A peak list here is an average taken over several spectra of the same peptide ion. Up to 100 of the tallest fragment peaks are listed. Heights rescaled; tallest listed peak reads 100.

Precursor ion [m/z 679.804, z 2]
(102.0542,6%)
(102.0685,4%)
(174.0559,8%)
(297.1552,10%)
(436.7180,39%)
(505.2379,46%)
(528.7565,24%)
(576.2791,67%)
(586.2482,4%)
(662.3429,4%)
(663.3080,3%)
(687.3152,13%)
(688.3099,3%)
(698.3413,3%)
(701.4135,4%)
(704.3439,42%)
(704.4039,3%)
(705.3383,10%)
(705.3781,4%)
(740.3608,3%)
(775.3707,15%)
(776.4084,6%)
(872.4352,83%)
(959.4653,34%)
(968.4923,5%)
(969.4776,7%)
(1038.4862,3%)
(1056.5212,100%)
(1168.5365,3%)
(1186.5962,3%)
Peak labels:
- 505.2379: y5
- 576.2791: y6 +A
- 704.3439: y7 +Q
- 775.3707: y8 +A
- 872.4352: y9 +P
- 436.7180: y9²⁺
- 959.4653: y10 +S
- 1056.5212: y11 +P
- 528.7565: y11²⁺
- 174.0559: b1 +[Acetyl]-M
- 687.3152: y7-NH3
- 1038.4862: y11-H2O
- 1168.5365: y12-NH3
- 297.1552: int. PAQ
- 102.0542: E immonium
- 688.3099: y7-NH3 13C
- 705.3383: y7 13C
Putative peptide: [Acetyl]-MEPSPAQAGASDR [99%]
Explained intensity: 90%
Cleavages seen: 8 of 12

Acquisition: Source organism: Zea mays. Ions fragmented via CID.